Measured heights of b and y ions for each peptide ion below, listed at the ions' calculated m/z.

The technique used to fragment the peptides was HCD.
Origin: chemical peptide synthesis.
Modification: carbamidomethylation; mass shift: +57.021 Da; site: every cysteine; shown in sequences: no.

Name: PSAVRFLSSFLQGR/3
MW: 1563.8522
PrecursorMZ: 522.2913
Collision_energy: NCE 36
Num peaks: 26
175.119 4 y1
185.092 4 b2
232.140 4 y2
256.129 1 b3
256.153 2 b5++
329.687 2 b6++
360.199 8 y3
386.229 1 b7++
429.745 1 b8++
473.283 10 y4
511.299 1 b5
605.838 2 y10++
620.352 6 y5
655.372 6 y11++
658.367 1 b6
690.891 28 y12++
695.878 1 b13++
707.383 7 y6
734.407 100 y13++
771.451 1 b7
794.416 11 y7
858.483 2 b8
907.500 4 y8
945.515 3 b9
1054.568 6 y9
1092.584 2 b10

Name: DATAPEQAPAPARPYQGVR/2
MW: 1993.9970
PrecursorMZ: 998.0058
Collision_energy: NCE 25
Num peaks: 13
175.119 10 y1
288.119 3 b3
641.854 4 y12++
705.884 17 y13++
719.383 4 y6
784.347 3 b8
818.931 5 y15++
854.450 2 y16++
875.485 2 y7
904.974 3 y17++
940.492 100 y18++
1276.628 3 b13
1820.893 5 b18

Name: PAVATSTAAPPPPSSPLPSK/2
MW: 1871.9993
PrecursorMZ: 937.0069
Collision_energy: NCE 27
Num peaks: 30
147.113 1 y1
169.097 5 b2
234.145 1 y2
268.166 8 b3
331.198 7 y3
339.203 10 b4
440.250 7 b5
444.282 1 y4
527.282 4 b6
541.334 3 y5
552.308 2 y11++
628.330 4 b7
699.367 9 b8
715.398 1 y7
770.404 24 b9
812.451 2 y8
867.457 2 b10
909.504 8 y9
964.510 1 b11
1006.557 12 y10
1061.563 1 b12
1103.609 100 y11
1174.647 16 y12
1245.684 7 y13
1332.679 1 b15
1346.731 5 y14
1433.763 4 y15
1534.811 3 y16
1542.816 1 b17
1605.848 2 y17

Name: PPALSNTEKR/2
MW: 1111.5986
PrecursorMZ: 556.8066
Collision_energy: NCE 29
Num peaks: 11
175.119 24 y1
195.113 3 b2
303.214 27 y2
424.235 5 y7++
508.280 100 y9++
647.347 4 y5
734.379 17 y6
810.399 17 b8
847.463 12 y7
918.500 21 y8
1015.553 39 y9

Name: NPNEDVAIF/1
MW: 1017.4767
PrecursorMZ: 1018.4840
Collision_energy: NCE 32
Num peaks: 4
212.103 82 b2
570.215 100 b5
669.284 88 b6
740.321 95 b7

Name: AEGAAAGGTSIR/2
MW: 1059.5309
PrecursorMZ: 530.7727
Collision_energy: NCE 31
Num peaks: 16
175.119 7 y1
201.087 43 b2
258.108 51 b3
288.203 2 y2
329.146 26 b4
366.704 3 y8++
375.235 3 y3
400.183 15 b5
471.220 8 b6
476.283 3 y4
533.304 14 y5
590.326 100 y6
661.363 85 y7
732.400 79 y8
803.437 13 y9
860.458 68 y10

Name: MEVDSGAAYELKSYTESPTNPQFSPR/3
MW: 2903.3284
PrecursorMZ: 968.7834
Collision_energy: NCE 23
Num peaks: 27
175.119 8 y1
261.090 47 b2
272.172 17 y2
359.204 24 y3
360.159 12 b3
366.195 10 y6++
423.217 7 y7++
475.186 8 b4
506.272 8 y4
522.267 76 y9++
562.218 12 b5
731.383 66 y6
845.426 13 y7
931.412 23 b17++
946.474 17 y8
990.987 8 y17++
1043.527 100 y9
1072.518 14 y18++
1108.037 11 y19++
1130.559 10 y10
1143.556 12 y20++
1172.066 45 y21++
1215.582 15 y22++
1259.601 9 y11
1273.096 19 y23++
1322.630 15 y24++
1523.713 7 y13

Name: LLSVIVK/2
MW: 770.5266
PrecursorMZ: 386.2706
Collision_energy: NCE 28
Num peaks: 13
147.113 8 y1
227.175 17 b2
229.670 1 y4++
246.181 21 y2
273.186 1 y5++
314.207 1 b3
329.729 1 y6++
359.265 12 y3
413.276 4 b4
458.334 5 y4
526.360 1 b5
545.366 100 y5
658.450 37 y6

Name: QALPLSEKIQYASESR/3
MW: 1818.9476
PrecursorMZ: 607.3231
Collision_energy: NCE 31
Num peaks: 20
175.119 17 y1
200.103 28 b2
262.151 16 y2
313.187 35 b3
391.194 3 y3
478.226 10 y4
541.285 11 y9++
549.263 25 y5
605.807 3 y10++
649.323 40 y11++
705.865 19 y12++
712.326 31 y6
739.398 5 b7
754.391 100 y13++
810.933 18 y14++
840.385 39 y7
953.469 28 y8
1081.564 8 y9
1210.606 4 y10
1297.638 9 y11

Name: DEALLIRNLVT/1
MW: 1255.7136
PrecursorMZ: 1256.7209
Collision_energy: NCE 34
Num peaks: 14
245.077 9 b2
316.114 50 b3
429.198 68 b4
542.282 51 b5
602.362 12 y5
655.366 15 b6
715.446 7 y6
811.467 38 b7
925.510 15 b8
941.614 5 y8
1012.651 52 y9
1038.594 15 b9
1137.663 50 b10
1141.694 100 y10

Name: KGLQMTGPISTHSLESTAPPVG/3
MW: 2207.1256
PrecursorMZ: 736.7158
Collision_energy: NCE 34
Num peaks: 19
175.108 3 y2
186.124 1 b2
272.160 38 y3
299.208 2 b3
369.213 100 y4
558.307 3 b5
626.329 7 b12++
659.354 2 b6
669.845 16 b13++
716.376 5 b7
726.387 7 b14++
790.909 25 b15++
825.920 6 y17++
834.425 7 b16++
884.949 5 b17++
920.467 12 b18++
926.513 3 b9
1114.593 4 b11
1251.651 2 b12

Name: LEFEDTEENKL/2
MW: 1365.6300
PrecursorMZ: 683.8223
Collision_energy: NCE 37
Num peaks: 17
132.102 3 y1
243.134 100 b2
260.197 22 y2
374.240 26 y3
390.202 8 b3
503.282 15 y4
519.245 2 b4
632.325 10 y5
733.373 17 y6
735.320 2 b6
848.400 26 y7
864.362 2 b7
977.442 16 y8
993.405 3 b8
1124.511 25 y9
1235.543 3 b10
1253.553 4 y10

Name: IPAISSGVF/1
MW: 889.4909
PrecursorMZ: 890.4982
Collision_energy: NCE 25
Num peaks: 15
166.086 1 y1
211.144 5 b2
265.155 1 y2
282.181 37 b3
322.176 1 y3
395.265 34 b4
409.208 2 y4
482.297 23 b5
496.240 6 y5
569.329 10 b6
609.324 10 y6
626.351 27 b7
680.361 2 y7
725.419 100 b8
777.414 23 y8

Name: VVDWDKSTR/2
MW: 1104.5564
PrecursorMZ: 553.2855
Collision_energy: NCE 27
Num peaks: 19
175.119 4 y1
199.144 32 b2
276.167 2 y2
303.664 1 y5++
314.171 19 b3
363.199 10 y3
396.704 23 y6++
454.217 89 y7++
491.294 22 y4
500.250 2 b4
503.751 61 y8++
606.321 24 y5
615.277 5 b5
743.372 1 b6
792.400 26 y6
830.404 1 b7
907.427 100 y7
931.452 1 b8
1006.495 7 y8